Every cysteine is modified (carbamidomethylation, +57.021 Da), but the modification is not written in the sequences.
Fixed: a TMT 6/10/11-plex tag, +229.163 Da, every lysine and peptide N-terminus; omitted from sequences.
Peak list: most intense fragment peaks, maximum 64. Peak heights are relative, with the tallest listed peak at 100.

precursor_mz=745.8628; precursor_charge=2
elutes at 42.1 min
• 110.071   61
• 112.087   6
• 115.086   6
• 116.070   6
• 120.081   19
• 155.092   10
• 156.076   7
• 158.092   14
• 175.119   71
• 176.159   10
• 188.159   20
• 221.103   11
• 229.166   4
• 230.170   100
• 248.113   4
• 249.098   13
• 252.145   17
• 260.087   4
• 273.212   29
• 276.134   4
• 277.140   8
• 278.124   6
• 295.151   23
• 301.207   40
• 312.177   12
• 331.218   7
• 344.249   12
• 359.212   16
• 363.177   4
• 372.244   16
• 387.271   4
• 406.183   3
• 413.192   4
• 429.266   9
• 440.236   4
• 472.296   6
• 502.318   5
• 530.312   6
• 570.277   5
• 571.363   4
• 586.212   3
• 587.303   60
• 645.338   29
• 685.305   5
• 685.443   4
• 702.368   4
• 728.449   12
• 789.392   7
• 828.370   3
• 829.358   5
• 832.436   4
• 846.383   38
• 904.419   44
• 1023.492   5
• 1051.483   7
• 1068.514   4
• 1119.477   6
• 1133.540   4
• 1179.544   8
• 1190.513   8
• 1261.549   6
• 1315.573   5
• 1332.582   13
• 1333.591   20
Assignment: AAGTDGSDFQHR (secure)
PTMs: only the fixed ones
Elemental formula: C59[13C]4H96N19[15N]O22
Calculated mass: 1489.7113 Da
Precursor error: -0.1 ppm
Intensity explained: 73%
Backbone bonds with an ion: 10 of 11
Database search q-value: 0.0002
Source protein: Protein jagunal homolog 1 (JAGN1, Q8N5M9)
Protein positions: 9-20
Taxon: Homo sapiens
Order not fixed by the main ion series: G6-S7
Fragment annotation: 175.12 is y(1), 312.18 is y(2), 440.24 is y(3), 587.30 is y(4), 846.38 is y(7), 1119.48 is y(10), 1190.51 is y(11), 301.21 is b(1), 372.24 is b(2), 429.27 is b(3), 530.31 is b(4), 645.34 is b(5), 789.39 is b(7), 904.42 is b(8), 1051.48 is b(9), 1179.54 is b(10), 158.09 is y(1)-NH3, 295.15 is y(2)-NH3, 570.28 is y(4)-NH3, 685.31 is y(5)-NH3, 828.37 is y(7)-H2O, 829.36 is y(7)-NH3, 273.21 is a(1), 344.25 is a(2), 502.32 is a(4), 1023.49 is a(9), 260.09 is int. DGS, 276.13 is int. FQ, 413.19 is int. FQH, 110.07 is H immonium, 112.09 is R-NH3 immonium, 120.08 is F immonium, 230.17 is whole tag

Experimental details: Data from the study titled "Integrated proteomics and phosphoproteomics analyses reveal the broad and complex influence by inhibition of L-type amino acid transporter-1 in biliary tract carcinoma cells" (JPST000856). Sample organism: Homo sapiens. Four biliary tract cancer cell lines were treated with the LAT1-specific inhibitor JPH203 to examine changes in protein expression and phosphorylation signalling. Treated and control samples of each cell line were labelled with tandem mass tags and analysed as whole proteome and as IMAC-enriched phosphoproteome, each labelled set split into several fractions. Conditions of this sample: strain: KKU-100; material: biliary tract cancer cells; extract: whole proteome. enzyme=trypsin. For these measurements the instrument was Q Exactive.